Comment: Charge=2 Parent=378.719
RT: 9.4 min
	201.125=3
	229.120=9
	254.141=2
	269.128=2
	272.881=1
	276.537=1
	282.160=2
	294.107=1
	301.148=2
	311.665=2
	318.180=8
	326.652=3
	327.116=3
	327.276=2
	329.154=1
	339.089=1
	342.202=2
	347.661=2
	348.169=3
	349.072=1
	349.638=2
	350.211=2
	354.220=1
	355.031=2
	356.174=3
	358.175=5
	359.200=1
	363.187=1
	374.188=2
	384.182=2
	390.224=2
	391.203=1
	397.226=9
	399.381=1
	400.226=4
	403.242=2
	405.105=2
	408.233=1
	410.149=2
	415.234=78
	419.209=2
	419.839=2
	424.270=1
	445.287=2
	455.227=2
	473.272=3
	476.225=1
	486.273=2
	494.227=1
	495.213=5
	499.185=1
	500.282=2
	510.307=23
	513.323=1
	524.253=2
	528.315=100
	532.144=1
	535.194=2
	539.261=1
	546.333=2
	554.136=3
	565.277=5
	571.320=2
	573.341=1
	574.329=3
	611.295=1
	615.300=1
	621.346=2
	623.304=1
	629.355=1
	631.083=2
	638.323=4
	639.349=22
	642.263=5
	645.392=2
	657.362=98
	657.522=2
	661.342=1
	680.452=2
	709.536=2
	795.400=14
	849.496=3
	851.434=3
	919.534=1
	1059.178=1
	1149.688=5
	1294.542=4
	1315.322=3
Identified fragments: 318.180 y3 | 415.234 y4 | 528.315 y5 | 657.362 y6 | 229.120 b2 | 342.202 b3 | 639.349 y6-H2O | 201.125 a2 | 269.128 internal PNG
ID: VELPNGK (prob. 95%)
Mods: none
Theoretical neutral mass: 755.4178 Da
Matched intensity: 61%
Cleavages seen: 4 of 6
Residues the ladder does not order: N5-K7

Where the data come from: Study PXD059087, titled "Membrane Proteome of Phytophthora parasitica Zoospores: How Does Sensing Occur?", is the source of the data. The sample was sourced from Phytophthora nicotianae. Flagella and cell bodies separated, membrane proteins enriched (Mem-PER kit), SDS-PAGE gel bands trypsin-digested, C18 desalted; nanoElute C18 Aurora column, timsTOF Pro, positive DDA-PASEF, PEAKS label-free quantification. Conditions of this sample: material: zoospore flagella membrane fraction; time: zoospore stage; medium: V8 liquid medium, then 2% water agar for 7 days, zoospores released in water; extract: membrane-enriched (Mem-PER), SDS-PAGE gel band in-gel tryptic digest. Digestion enzyme: trypsin. Mass spectrometer: timsTOF Pro.